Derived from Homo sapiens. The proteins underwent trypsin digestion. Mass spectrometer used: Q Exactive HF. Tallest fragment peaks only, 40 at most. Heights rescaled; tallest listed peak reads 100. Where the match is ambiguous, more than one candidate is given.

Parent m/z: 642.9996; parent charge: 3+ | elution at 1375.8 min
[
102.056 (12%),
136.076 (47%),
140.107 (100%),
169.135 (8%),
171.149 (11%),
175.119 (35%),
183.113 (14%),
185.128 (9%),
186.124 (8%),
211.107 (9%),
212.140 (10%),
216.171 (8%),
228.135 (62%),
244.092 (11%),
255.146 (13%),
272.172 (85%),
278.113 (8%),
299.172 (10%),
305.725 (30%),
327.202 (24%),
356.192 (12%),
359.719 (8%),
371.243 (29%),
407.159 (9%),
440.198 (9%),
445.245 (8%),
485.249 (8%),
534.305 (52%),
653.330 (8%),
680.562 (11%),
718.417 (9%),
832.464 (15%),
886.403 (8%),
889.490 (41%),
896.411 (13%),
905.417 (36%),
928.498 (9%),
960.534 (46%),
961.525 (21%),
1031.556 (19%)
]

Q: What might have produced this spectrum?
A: INVYYNEAAGNK[Propionyl]YVPR
How sure: 90%

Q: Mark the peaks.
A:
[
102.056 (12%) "Imm-E",
136.076 (47%) "Imm-Y",
140.107 (100%) "none",
169.135 (8%) "none",
171.149 (11%) "none",
175.119 (35%) "y1",
183.113 (14%) "none",
185.128 (9%) "none",
186.124 (8%) "y3²⁺",
211.107 (9%) "b2-NH3",
212.140 (10%) "none",
216.171 (8%) "none",
228.135 (62%) "b2",
244.092 (11%) "NE internal",
255.146 (13%) "y2-NH3",
272.172 (85%) "y2",
278.113 (8%) "YN internal",
299.172 (10%) "NK[Propionyl] internal",
305.725 (30%) "none",
327.202 (24%) "b3",
356.192 (12%) "GNK[Propionyl] internal",
359.719 (8%) "y5²⁺",
371.243 (29%) "y3",
407.159 (9%) "YNE internal",
440.198 (9%) "none",
445.245 (8%) "y7²⁺",
485.249 (8%) "none",
534.305 (52%) "y4",
653.330 (8%) "b5",
680.562 (11%) "none",
718.417 (9%) "y5",
832.464 (15%) "y6",
886.403 (8%) "none",
889.490 (41%) "y7",
896.411 (13%) "b7",
905.417 (36%) "none",
928.498 (9%) "none",
960.534 (46%) "y8",
961.525 (21%) "none",
1031.556 (19%) "y9"
]

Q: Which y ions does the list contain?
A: y1, y2, y3, y4, y5, y6, y7, y8 and y9.

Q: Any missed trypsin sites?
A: Count: 0.

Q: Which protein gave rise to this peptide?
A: Tubulin beta-2A chain (TUBB2A, Q13885), residues 47 to 62.

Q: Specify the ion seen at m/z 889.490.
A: m/z 889.490 is y7: the last 7 residues (GNKYVPR), charge 1+.